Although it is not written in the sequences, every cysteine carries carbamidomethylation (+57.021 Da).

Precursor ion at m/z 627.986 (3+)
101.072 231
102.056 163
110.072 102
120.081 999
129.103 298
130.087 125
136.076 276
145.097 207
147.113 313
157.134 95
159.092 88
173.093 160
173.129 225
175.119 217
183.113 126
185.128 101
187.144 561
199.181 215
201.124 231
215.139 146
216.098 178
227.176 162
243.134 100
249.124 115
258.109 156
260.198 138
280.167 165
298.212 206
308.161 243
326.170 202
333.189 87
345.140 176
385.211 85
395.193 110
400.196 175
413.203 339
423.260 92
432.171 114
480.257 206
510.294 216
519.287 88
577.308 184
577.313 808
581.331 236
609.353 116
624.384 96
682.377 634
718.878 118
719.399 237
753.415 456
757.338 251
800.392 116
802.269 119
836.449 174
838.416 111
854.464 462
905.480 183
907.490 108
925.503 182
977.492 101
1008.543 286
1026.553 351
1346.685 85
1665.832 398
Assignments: 101.072: immonium Q, 102.056: immonium E, 129.103: y1-H2O, 130.087: y1-NH3, 136.076: immonium Y, 147.113: y1, 260.198: y2, 308.161: b3-H2O, 326.170: b3, 345.140: internal-SQE, 385.211: a4, 395.193: b4-H2O, 413.203: b4, 423.260: y3, 432.171: internal-SSQE, 510.294: y4, 581.331: y5, 682.377: y6, 753.415: y7, 757.338: b7, 836.449: y8-H2O, 854.464: y8, 907.490: y9-H2O, 925.503: y9, 1008.543: y10-H2O, 1026.553: y10
Shortlist:
1. [Gln->pyro-Glu]-QTLSSQEVTATATASYLK [99%]
Molecular formula: C81H132N20O31
Calculated mass: 1880.9367 Da
Matched intensity: 45%
Protein match: Variant surface glycoprotein MITAT 1.2 (P26332)
Residues: 111-128
Organism: Trypanosoma brucei
Order taken from the database: Q1-L3, S5-E7

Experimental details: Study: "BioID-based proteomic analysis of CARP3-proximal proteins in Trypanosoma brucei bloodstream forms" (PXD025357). Sample from Trypanosoma brucei. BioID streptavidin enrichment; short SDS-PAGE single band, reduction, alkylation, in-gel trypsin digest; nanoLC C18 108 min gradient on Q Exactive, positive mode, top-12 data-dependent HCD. Sample conditions: material: cells; time: bloodstream form. Enzymatic digestion was performed using trypsin. Instrument of acquisition: Q Exactive. Charge deconvolution was applied to those fragments whose charge was readable.